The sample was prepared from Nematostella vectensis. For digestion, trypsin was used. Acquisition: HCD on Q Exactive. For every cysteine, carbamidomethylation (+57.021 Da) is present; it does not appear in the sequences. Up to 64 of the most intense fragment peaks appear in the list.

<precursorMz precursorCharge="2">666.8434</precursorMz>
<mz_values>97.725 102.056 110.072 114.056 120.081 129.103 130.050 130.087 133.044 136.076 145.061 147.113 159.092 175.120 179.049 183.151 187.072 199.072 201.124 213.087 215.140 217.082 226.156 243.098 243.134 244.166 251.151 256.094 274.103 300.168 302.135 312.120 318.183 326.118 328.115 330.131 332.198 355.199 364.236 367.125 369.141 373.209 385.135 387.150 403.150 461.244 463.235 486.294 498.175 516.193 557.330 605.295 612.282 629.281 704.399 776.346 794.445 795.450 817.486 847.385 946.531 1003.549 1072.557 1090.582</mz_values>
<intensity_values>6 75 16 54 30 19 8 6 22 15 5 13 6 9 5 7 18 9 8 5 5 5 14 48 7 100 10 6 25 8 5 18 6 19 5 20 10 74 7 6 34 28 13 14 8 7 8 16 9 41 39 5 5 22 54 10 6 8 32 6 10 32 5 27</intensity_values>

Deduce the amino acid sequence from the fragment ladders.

Converting the precursor at m/z 666.8434 (2+) to neutral mass gives 1331.672 Da.

y-ion ladder, read starting at the C-terminus, from H2O plus a proton (19.018):
y1 147.113: +128.095 = K
y2 244.166: +97.053 = P
y3 373.209: +129.043 = E
y4 486.294: +113.085 = L/I
y5 557.330: +71.036 = A
y6 704.399: +147.069 = F
y7 817.486: +113.087 = L/I
y8 946.531: +129.045 = E
y9 1003.549: +57.018 = G
y10 1090.582: +87.033 = S
From the last y ion up to MH+: 242.10 = a gap that could be N + Q

b series, reading in from the N-terminus, initial value a proton (1.007):
b1 114.056: +113.049 = A with the terminal +42.01
b2 243.098: +129.042 = E
b3 330.131: +87.033 = S
b4 387.150: +57.019 = G
b5 516.193: +129.043 = E
b6 629.281: +113.088 = L/I
b7 776.346: +147.065 = F
b8 847.385: +71.039 = A

The peptide that matches is (ac)-AESGELFAIEPK, with a calculated mass of 1331.661 Da. The mass differences alone cannot distinguish L from I.

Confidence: secure
Annotation:
102.056: E immonium
114.056: b1
120.081: F immonium
129.103: y1-H2O
130.087: y1-NH3
145.061: int. SG
147.113: y1
187.072: int. GE
199.072: int. ES-H2O
215.140: int. EL-CO
217.082: int. ES
226.156: y2-H2O
243.098: b2
243.134: int. EL
244.166: y2
256.094: int. ESG-H2O
274.103: int. ESG
302.135: a3
312.120: b3-H2O
330.131: b3
332.198: int. LFA
355.199: y3-H2O
369.141: b4-H2O
373.209: y3
387.150: b4
403.150: int. ESGE
461.244: int. ELFA
486.294: y4
516.193: b5
557.330: y5
629.281: b6
704.399: y6
776.346: b7
817.486: y7
847.385: b8
946.531: y8
1003.549: y9
1090.582: y10